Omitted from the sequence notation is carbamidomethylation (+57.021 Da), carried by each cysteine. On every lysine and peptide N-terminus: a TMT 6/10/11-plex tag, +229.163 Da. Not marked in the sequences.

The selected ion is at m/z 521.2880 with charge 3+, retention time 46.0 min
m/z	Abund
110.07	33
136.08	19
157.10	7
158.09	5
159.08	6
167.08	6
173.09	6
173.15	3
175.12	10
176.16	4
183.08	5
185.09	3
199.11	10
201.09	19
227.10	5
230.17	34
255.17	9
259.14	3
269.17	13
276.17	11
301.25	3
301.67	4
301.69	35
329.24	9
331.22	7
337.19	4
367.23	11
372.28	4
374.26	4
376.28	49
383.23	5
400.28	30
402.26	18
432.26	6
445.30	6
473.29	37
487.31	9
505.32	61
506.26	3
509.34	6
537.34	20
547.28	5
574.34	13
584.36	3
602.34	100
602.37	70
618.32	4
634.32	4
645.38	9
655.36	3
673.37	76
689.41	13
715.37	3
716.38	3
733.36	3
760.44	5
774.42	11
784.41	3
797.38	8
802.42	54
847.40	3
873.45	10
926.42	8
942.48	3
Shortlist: {"TAAEAEASPEK": "99%"}
Modified residues: only the fixed ones
Monoisotopic mass: 1560.8401 Da
Error: +1.3 ppm
Share of listed intensity explained: 73%
Backbone bonds with an ion: 10 of 10
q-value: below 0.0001
Protein's organism: Drosophila melanogaster
Peak labels:
* 602.34 = b4
* 673.37 = b5
* 602.37 = y3
* 505.32 = y2
* 802.42 = b6
* 376.28 = y1
* 473.29 = b3
* 301.69 = y3++
* 230.17 = cleaved tag
* 201.09 = AE internal
* 402.26 = b2
* 574.34 = a4
* 689.41 = y4
* 774.42 = a6
* 199.11 = PE-CO internal
* 873.45 = b7
* 487.31 = y2-H2O
* 645.38 = a5
* 331.22 = b1
* 157.10 = SP-CO internal
* 445.30 = a3
* 173.09 = AE-CO internal
* 167.08 = SP-H2O internal
* 159.08 = AS internal
* 227.10 = PE internal
* 183.08 = AE-H2O internal
* 760.44 = y5
* 374.26 = a2
* 655.36 = b5-H2O
* 185.09 = SP internal
* 584.36 = y3-H2O
* 784.41 = b6-H2O
* 942.48 = b8-H2O

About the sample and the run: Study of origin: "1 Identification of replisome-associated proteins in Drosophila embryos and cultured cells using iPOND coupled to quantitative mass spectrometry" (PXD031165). Origin (species): Drosophila melanogaster. iPOND (isolation of proteins on nascent DNA) coupled to TMT quantitative proteomics was used to identify replication fork-associated proteins in post-MZT Drosophila embryos and cultured S2 cells. EdU pulse-labelled samples were compared with thymidine chase controls across biological replicates multiplexed in one TMT experiment per system. Digestion of the proteins employed trypsin. The data were collected using HCD fragmentation.